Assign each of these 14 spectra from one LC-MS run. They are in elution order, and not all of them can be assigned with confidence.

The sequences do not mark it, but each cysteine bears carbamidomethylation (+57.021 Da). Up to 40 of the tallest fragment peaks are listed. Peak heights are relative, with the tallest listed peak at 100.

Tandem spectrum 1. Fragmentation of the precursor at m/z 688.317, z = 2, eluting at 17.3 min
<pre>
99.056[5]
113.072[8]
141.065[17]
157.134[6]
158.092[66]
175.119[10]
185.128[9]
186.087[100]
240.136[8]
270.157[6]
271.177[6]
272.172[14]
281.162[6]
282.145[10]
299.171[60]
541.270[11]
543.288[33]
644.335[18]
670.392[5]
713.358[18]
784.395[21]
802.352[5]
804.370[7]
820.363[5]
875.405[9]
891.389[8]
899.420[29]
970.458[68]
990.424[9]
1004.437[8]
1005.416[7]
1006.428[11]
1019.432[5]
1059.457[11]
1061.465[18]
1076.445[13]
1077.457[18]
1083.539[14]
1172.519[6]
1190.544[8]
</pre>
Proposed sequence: not identified

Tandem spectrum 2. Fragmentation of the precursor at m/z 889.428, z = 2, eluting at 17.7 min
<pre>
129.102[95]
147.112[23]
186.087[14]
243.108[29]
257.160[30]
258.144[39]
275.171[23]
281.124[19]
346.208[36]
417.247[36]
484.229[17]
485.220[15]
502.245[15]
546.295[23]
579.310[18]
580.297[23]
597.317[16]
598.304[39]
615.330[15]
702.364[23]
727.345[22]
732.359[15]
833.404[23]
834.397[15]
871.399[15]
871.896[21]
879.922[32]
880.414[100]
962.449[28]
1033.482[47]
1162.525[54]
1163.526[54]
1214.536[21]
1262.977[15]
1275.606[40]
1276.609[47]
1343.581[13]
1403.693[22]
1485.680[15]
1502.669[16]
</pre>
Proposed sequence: QGGMKIEAETGEEAAQK at M+1 (almost certain)
Molecular formula: C72H121N21O29S | Bond coverage: 14 of 16 | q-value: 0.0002 | Order not fixed by the main ion series: Q1-G2, G11-E12
Ions assigned: y1-H2O at 129.102, y1 at 147.112, b2 at 186.087, b3 at 243.108, y2-H2O at 257.160, y2-NH3 at 258.144, y2 at 275.171, y3 at 346.208, y4 at 417.247, b5-H2O at 484.229, b5-NH3 at 485.220, b5 at 502.245, y5 at 546.295, b6-H2O at 597.317, b6-NH3 at 598.304, b6 at 615.330, y13++ at 702.364, b7-NH3 at 727.345, y7 at 732.359, y8 at 833.404, p-H2O++ at 879.922, p-NH3++ at 880.414, y9 at 962.449, y10 at 1033.482, y11 at 1162.525, y11 M+1 at 1163.526, b12-NH3 at 1214.536, y12 at 1275.606, y12 M+1 at 1276.609, b13-NH3 at 1343.581, y13 at 1403.693, b15-NH3 at 1485.680, b15 at 1502.669

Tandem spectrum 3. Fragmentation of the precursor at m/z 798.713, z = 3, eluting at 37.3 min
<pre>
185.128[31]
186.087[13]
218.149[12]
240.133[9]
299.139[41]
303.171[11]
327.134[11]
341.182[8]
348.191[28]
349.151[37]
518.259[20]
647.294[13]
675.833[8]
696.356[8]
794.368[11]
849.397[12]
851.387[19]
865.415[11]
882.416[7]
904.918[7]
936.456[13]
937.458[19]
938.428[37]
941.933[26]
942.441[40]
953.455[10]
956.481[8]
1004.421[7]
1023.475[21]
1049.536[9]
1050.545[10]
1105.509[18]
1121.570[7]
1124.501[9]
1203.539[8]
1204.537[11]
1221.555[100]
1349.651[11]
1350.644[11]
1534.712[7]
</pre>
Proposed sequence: ALYYGQYGQKPWSGFEGNEAK at M+1 (almost certain)
Molecular formula: C111H153N27O33 | Bond coverage: 14 of 20 | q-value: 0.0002 | Order not fixed by the main ion series: A1-L2, G5-Q6, G8-Q9, G17-E19, A20-K21
Ions assigned: b2 at 185.128, int(GQ) at 186.087, y2 at 218.149, int(YY-CO) at 299.139, int(YY) at 327.134, b3 at 348.191, int(YGQ) at 349.151, y5 at 518.259, y6 at 647.294, y7 at 794.368, y15++ at 849.397, y8 at 851.387, b15-NH3++ at 865.415, y16-NH3++ at 904.918, y9 at 938.428, y17++ at 941.933, y17++ M+1 at 942.441, y18++ at 1023.475, y10 at 1124.501, y11-H2O at 1203.539, y11-NH3 at 1204.537, y11 at 1221.555, y12 at 1349.651, y12 M+1 at 1350.644, y14 at 1534.712

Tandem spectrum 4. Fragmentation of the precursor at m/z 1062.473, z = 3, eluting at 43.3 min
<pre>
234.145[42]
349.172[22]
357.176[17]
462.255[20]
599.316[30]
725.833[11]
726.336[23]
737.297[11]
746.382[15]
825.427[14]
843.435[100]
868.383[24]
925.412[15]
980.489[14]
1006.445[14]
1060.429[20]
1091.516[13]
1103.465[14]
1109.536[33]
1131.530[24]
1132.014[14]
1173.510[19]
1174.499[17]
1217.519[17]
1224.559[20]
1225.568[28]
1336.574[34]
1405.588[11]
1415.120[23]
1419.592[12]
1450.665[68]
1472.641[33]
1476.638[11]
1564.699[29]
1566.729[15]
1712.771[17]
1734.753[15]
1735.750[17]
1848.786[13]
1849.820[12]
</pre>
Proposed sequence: AAVDCGYWHLYHFN[+0.9840]PEDEHPFHLDSK (highly likely)
Molecular formula: C146H193N37O43S | Bond coverage: 18 of 25 | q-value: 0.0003 | Order not fixed by the main ion series: A1-V3, C5-Y7, F13-N14, P15-E16, S25-K26
Ions assigned: y2 at 234.145, y3 at 349.172, b4 at 357.176, y4 at 462.255, y5 at 599.316, y12++ at 725.833, b7 at 737.297, y6 at 746.382, y7-H2O at 825.427, y7 at 843.435, b14++ at 868.383, y15++ at 925.412, y8 at 980.489, b9 at 1060.429, y9-H2O at 1091.516, b18++ at 1103.465, y9 at 1109.536, y18++ at 1132.014, b10 at 1173.510, y10 at 1224.559, y10 M+1 at 1225.568, b11 at 1336.574, y22++ at 1415.120, y12 at 1450.665, y23++ at 1472.641, b24++ at 1476.638, y14 at 1712.771, b14 at 1735.750, y15 at 1849.820

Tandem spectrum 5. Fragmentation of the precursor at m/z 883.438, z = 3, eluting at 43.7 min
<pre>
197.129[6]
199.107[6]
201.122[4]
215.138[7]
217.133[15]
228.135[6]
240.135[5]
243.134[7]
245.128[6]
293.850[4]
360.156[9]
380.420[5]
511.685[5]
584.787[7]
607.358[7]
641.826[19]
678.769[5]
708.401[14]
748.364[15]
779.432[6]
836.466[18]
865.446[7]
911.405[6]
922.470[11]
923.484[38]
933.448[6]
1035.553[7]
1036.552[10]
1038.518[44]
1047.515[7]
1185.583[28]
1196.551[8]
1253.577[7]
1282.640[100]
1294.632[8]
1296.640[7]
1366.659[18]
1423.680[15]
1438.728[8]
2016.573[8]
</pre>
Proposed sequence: M[+15.9949]ERYIMALDAGTTSNRCILFNR (less likely)
Ions assigned: b7 at 911.405, y12 at 1438.728

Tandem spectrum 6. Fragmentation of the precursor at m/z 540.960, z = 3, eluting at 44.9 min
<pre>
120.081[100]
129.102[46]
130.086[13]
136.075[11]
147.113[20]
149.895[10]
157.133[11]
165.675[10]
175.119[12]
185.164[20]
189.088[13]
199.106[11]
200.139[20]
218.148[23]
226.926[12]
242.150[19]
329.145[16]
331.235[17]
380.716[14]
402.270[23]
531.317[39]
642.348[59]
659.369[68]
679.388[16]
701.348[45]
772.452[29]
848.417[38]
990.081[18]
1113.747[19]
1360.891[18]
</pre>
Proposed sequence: TDAKVDAFIQEALAK at M+1 (almost certain)
Molecular formula: C72H118N18O24 | Bond coverage: 8 of 14 | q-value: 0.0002 | Order not fixed by the main ion series: T1-A7
Ions assigned: imm(F) at 120.081, y1-H2O at 129.102, y1-NH3 at 130.086, y1 at 147.113, a2 at 189.088, y2-H2O at 200.139, y2 at 218.148, int(IQ) at 242.150, int(QEA) at 329.145, y3 at 331.235, y4 at 402.270, y5 at 531.317, y6-NH3 at 642.348, y6 at 659.369, b7 at 701.348, y7 at 772.452, b8 at 848.417

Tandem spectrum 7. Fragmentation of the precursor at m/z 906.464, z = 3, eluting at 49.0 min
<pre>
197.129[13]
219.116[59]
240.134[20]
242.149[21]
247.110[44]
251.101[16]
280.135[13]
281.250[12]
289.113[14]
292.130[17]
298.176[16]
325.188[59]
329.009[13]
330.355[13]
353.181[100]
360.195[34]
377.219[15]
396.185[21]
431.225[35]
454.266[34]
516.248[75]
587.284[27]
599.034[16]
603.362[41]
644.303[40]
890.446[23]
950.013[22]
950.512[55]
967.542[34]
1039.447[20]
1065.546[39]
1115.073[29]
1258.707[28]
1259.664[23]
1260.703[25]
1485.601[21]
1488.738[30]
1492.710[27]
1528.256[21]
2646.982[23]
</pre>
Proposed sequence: M[+15.9949]VIQVDDPSLIDDYKHQVAPIFR at M+2 (more likely than not) / M[+15.9949]VIQ[+0.9840]VDDPSLIDDYKHQVAPIFR at M+1 (less likely)
A deamidated peptide is hard to tell from a heavier isotope of the unmodified one.
Ions assigned (best match): a2 at 219.116, b2 at 247.110, int(PSL) at 298.176, b3 at 360.195, y5 at 603.362, y16++ at 950.013, y8-NH3 at 950.512, y8 at 967.542, y10 at 1258.707, y12 at 1488.738

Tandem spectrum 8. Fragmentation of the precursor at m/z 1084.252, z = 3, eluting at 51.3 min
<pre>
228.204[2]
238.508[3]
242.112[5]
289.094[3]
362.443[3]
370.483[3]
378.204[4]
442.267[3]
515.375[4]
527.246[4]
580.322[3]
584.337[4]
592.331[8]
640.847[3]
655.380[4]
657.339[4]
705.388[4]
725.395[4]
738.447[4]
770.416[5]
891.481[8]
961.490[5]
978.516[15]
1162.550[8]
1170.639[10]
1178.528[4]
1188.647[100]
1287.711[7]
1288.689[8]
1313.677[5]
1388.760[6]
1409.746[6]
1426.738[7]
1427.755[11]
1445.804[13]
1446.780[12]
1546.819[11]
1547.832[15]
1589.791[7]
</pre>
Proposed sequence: AKELAAADQSVQTIYITGTVPISGELSLSGTK at M+2 (highly likely)
Molecular formula: C142H238N36O50 | Bond coverage: 15 of 31 | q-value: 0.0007 | Order not fixed by the main ion series: A1-L4, Q9-T13, P21-I22, G24-L26, S27-K32
Ions assigned: int(TIY) at 378.204, b4 at 442.267, b6 at 584.337, y6 at 592.331, b7 at 655.380, b13++ at 657.339, b8 at 770.416, y9 at 891.481, y10-NH3 at 961.490, y10 at 978.516, y12-H2O at 1170.639, y12 at 1188.647, y13 at 1287.711, y25-H2O++ at 1288.689, b13 at 1313.677, y14 at 1388.760, b14-NH3 at 1409.746, b14 at 1426.738, y15-H2O at 1427.755, y15 at 1445.804, y16 at 1546.819, y16 M+1 at 1547.832, b15 at 1589.791

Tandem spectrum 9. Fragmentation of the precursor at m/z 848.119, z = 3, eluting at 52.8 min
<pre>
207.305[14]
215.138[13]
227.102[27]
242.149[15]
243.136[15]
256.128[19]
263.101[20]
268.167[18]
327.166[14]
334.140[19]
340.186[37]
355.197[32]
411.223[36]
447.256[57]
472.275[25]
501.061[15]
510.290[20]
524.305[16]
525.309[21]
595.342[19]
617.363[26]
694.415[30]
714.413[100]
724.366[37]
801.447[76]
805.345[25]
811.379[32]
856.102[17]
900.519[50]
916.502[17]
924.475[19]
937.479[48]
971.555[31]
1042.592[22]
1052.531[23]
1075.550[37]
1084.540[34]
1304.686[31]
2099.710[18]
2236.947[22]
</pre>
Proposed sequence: LAPELAVDGELQFDAAVSPAVAQTK at M+2 (almost certain)
Molecular formula: C113H182N28O38 | Bond coverage: 12 of 24 | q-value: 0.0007 | Order not fixed by the main ion series: L1-E4, D8-Q12, F13-D14, A20-V21, A22-K25
Ions assigned: int(EL-CO) at 215.138, int(PE) at 227.102, int(LQ) at 242.149, int(EL) at 243.136, int(SPA) at 256.128, int(FD) at 263.101, int(PAV) at 268.167, int(FDA) at 334.140, int(PEL) at 340.186, int(AVSP) at 355.197, b4 at 411.223, y4 at 447.256, int(PELAV) at 510.290, b5 at 524.305, b5 M+1 at 525.309, b6 at 595.342, y6 at 617.363, b7 at 694.415, y7 at 714.413, y8 at 801.447, y9 at 900.519, y10 at 971.555, y11 at 1042.592, y13 at 1304.686

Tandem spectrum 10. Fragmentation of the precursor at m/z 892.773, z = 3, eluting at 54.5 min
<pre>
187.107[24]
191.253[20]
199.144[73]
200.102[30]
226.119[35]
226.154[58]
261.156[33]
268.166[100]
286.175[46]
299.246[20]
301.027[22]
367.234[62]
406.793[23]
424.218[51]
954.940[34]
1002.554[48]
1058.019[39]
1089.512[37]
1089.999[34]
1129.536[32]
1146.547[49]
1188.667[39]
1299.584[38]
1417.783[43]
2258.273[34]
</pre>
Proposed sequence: VVSVIGDSTFFHSGITSLM[+15.9949]DAAYNK at M+1 (highly likely)
Molecular formula: C119H183N29O39S | Bond coverage: 6 of 24 | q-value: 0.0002 | Order not fixed by the main ion series: V4-I5, G6-I15, T16-A22, N24-K25
Ions assigned: int(VS) at 187.107, b2 at 199.144, y2 at 261.156, b3-H2O at 268.166, b3 at 286.175, b4-H2O at 367.234, y3 at 424.218, y20++ at 1089.512, y10 at 1129.536

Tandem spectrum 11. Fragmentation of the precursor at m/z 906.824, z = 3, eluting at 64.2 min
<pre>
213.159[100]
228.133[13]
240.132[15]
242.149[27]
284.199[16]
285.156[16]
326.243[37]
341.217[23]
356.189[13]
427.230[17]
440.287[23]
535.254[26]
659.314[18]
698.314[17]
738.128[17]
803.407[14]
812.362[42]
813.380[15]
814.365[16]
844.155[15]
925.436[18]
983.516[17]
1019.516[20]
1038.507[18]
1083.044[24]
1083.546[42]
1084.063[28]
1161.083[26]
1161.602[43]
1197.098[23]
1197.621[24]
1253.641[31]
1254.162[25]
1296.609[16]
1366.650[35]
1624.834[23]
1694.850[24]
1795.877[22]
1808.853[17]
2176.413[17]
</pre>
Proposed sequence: IVLAGVGAAAVTAEKAEQLINYCVEK at M+1 (highly likely)
Molecular formula: C120H201N31O38S | Bond coverage: 12 of 25 | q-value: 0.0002 | Order not fixed by the main ion series: I1-V2, G5-V6, G7-A9, A10-V11, A13-K15, A16-L19, C23-K26
Ions assigned: b2 at 213.159, int(IN) at 228.133, int(QL) at 242.149, int(AGVG) at 285.156, b3 at 326.243, int(LIN) at 341.217, y4 at 535.254, y5 at 698.314, y13-H2O++ at 803.407, y6 at 812.362, y7 at 925.436, y17++ at 983.516, y20++ at 1083.044, y20++ M+1 at 1083.546, y22++ at 1161.083, y11 at 1366.650, y14 at 1694.850, y15 at 1795.877

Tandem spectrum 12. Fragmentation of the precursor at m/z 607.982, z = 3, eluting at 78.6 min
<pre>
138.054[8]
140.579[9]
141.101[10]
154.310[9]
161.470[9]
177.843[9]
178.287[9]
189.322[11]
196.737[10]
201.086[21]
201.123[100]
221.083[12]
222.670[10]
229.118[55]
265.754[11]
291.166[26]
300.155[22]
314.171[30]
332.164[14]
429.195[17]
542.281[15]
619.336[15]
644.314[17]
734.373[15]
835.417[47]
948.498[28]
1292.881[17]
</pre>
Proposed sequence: DLAELIAM[+15.9949]ITDNTISGK at M+1 (almost certain)
Molecular formula: C77H133N19O29S | Bond coverage: 9 of 16 | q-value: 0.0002 | Order not fixed by the main ion series: D1-L2, I6-M8, N12-I14, S15-K17
Ions assigned: int(AE) at 201.086, a2 at 201.123, b2 at 229.118, y3 at 291.166, b3 at 300.155, int(LAE) at 314.171, int(IAM[+15.9949]) at 332.164, b4 at 429.195, b5 at 542.281, y6 at 619.336, y7 at 734.373, y8 at 835.417, y9 at 948.498

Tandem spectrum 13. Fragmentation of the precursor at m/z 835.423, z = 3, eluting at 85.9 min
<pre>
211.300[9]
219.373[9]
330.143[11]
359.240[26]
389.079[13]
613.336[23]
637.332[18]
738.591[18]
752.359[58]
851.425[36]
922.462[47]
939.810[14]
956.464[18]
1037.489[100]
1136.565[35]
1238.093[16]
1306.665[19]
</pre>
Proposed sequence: ALNSQVLDDLEAVVDAVDYDAIR (highly likely)
Molecular formula: C108H174N28O40 | Bond coverage: 10 of 22 | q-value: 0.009 | Order not fixed by the main ion series: A1-V6, L7-D9, L10-E11, A12-V13, Y19-D20, A21-R23
Ions assigned: int(NSQ) at 330.143, y3 at 359.240, b6 at 613.336, y5 at 637.332, y6 at 752.359, y7 at 851.425, y8 at 922.462, b9 at 956.464, y9 at 1037.489, y10 at 1136.565, y12 at 1306.665

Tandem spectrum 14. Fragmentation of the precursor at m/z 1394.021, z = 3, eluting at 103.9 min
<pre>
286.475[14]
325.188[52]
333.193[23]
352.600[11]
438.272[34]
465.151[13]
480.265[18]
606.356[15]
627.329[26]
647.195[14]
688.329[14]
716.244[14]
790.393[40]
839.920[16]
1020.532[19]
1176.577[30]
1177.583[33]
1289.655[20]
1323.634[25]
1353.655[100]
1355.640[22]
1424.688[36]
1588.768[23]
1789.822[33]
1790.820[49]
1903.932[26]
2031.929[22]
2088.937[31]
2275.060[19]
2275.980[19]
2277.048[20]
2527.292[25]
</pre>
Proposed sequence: AM[+15.9949]N[+0.9840]GTLLAHVDGGVPNLIISVGELSDYTFGETVYFFWK at M+2 (highly likely)
Molecular formula: C194H285N43O58S | Bond coverage: 12 of 37 | Order not fixed by the main ion series: A1-V14, P15-I19, S20-V21, E23-L24, S25-Y27, G30-V33, W37-K38
Ions assigned: int(PNL) at 325.188, y2 at 333.193, int(PNLI) at 438.272, y3 at 480.265, y4 at 627.329, y5 at 790.393, y9 at 1176.577, y9 M+1 at 1177.583, b14-CH4SO at 1289.655, y10 at 1323.634, b14 at 1353.655, y11 at 1424.688, y14 at 1789.822, y14 M+1 at 1790.820, y16 at 2031.929, y17 at 2088.937, y19 at 2275.060, b26-CH4SO at 2527.292

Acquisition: Organisms in this study: Anaerostipes caccae and Pseudoramibacter alactolyticus. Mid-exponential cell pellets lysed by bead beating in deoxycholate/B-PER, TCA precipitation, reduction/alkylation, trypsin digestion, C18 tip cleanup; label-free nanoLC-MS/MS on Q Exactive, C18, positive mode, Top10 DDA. Recorded for this sample: material: cells; time: mid-exponential phase. The proteins underwent trypsin digestion. Fragmentation by HCD; spectra measured on Q Exactive.